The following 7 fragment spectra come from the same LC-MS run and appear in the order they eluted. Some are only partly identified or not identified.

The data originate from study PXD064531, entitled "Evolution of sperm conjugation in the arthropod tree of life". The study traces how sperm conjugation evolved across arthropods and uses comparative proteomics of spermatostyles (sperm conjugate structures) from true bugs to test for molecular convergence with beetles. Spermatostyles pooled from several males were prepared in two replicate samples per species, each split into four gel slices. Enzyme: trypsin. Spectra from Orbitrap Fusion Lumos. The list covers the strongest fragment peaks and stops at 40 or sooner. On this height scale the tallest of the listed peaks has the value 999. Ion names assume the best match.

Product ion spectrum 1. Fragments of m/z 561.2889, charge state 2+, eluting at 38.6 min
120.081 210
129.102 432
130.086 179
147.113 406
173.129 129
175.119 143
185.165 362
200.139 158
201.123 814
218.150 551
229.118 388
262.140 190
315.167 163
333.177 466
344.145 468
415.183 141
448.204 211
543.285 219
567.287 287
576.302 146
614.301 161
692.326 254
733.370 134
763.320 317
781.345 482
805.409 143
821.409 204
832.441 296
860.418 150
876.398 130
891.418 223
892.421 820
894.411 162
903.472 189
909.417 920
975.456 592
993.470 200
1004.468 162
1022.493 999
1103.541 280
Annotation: none
Candidate: unknown

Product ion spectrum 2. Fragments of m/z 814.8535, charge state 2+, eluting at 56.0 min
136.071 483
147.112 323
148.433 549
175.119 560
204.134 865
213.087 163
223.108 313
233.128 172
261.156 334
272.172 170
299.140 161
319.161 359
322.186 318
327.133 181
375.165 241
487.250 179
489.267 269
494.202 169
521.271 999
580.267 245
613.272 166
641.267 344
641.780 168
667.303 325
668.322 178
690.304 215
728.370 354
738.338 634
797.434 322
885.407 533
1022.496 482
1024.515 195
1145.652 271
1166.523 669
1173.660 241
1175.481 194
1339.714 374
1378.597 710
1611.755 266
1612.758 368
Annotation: 147.112: y1; 204.134: y2; 223.108: a2; 319.161: y3; 580.267: y6; 641.267: y13^2; 667.303: y7; 738.338: y8; 885.407: y9; 1166.523: y12; 1378.597: y14
Candidate: YSPN[Deamidated]GSHFASGGFDGK (prob. 0.90)
Modifications: deamidation on N4
Backbone bonds with an ion: 10 of 15
Residues whose order the peaks leave open: Y1-S2, G5-H7, G11-F13

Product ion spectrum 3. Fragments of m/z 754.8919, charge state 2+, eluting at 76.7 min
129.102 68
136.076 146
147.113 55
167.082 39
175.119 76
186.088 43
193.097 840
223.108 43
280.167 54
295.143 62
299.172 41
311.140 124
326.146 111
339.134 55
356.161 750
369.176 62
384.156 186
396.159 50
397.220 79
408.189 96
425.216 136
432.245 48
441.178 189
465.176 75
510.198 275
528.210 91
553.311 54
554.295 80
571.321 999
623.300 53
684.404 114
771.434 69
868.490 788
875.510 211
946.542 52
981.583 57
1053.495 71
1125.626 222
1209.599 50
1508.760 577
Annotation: 129.102: y1-H2O; 136.076: imm. Y; 147.113: y1; 193.097: a1; 326.146: int PGGN; 356.161: a2; 384.156: b2; 425.216: int PGGNV; 441.178: b3; 510.198: b4-H2O; 528.210: b4; 554.295: y6-NH3; 571.321: y6; 684.404: y7; 771.434: y8; 868.490: y9; 981.583: y10; 1125.626: y12
Candidate: [Carbamidomethyl]-YYGSLPSLPGGNVK (prob. 0.70)

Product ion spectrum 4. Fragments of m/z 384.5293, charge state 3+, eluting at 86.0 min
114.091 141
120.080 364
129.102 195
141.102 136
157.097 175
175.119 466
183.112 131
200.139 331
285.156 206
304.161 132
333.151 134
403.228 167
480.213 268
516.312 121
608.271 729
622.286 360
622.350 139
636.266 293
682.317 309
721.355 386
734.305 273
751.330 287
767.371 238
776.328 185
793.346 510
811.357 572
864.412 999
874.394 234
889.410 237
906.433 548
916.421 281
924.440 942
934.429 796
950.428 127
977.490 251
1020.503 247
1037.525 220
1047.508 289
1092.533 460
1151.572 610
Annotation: 175.119: y1; 200.139: a2; 304.161: y2; 403.228: y3; 516.312: y4; 608.271: a5; 636.266: b5; 793.346: y6-H2O; 811.357: y6; 906.433: y7-H2O; 924.440: y7; 1020.503: y8-NH3; 1037.525: y8; 1151.572: precursor
Candidate: NILEQLVER plus a calcium ion in place of two protons (+37.947 Da), site not determined (prob. 0.90)

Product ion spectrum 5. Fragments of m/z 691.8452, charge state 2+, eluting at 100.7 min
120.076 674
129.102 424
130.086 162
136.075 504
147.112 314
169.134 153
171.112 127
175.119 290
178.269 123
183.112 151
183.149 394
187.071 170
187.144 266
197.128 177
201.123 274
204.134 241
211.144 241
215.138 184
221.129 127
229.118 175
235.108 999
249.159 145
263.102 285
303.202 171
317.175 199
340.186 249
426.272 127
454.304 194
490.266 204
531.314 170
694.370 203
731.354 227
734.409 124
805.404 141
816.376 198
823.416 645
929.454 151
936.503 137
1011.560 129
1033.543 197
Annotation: 129.102: y1-H2O; 130.086: y1-NH3; 136.075: imm. Y; 147.112: y1; 183.149: int PI-CO; 201.123: int LD-CO; 204.134: y2; 211.144: int PI; 229.118: int LD; 235.108: a2; 263.102: b2; 303.202: y3; 340.186: int PIE; 531.314: y5; 694.370: y6; 805.404: y7-H2O; 823.416: y7; 936.503: y8; 1033.543: y9
Candidate: DFSPIEYLDVGK (prob. 0.99)
Modifications: none
Backbone bonds with an ion: 9 of 11
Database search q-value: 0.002
Residues whose order the peaks leave open: D1-F2, L8-D9

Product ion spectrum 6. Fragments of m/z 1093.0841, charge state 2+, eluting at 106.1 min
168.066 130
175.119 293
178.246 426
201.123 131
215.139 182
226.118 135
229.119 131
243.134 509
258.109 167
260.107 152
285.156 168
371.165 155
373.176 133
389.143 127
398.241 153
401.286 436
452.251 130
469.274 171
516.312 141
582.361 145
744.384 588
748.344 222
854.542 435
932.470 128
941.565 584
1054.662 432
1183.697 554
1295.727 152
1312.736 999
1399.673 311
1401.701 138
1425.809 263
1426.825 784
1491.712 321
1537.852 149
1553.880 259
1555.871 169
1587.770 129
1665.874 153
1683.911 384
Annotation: 175.119: y1; 201.123: int LS; 215.139: a2; 229.119: int DL; 243.134: b2; 258.109: int QE; 260.107: int MQ; 401.286: y3; 516.312: y4; 854.542: y7; 941.565: y8; 1054.662: y9; 1183.697: y10; 1295.727: y11-NH3; 1312.736: y11; 1425.809: y12; 1553.880: y13; 1665.874: y14-NH3
Candidate: LEMQEQLEELSPIKDLLR via the M+1 peak (prob. 0.99)
Modifications: none
Backbone bonds with an ion: 11 of 17
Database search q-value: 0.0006
Residues whose order the peaks leave open: L1-E2, M3-E5, P12-K14

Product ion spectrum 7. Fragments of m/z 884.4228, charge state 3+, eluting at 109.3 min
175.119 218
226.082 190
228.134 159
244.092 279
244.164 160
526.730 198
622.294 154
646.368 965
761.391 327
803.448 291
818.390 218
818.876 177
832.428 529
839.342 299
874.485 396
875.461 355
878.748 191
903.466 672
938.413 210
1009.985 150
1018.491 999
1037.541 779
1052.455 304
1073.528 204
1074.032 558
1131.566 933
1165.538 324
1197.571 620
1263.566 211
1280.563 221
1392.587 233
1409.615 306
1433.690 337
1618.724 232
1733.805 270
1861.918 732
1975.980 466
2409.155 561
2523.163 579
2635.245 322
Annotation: 226.082: b2-H2O; 244.092: b2; 244.164: y2; 803.448: y6; 818.390: y13^2; 874.485: y7; 878.748: precursor-NH3^3; 1037.541: y8; 1073.528: y18^2; 1197.571: y9; 1618.724: y13-NH3; 1861.918: y15; 2523.163: y21
Candidate: QDFDGNLLLSDTLC[Carbamidomethyl]YAQQFRPK with a sodium ion in place of a proton (+21.982 Da); the site is not settled (prob. 0.40)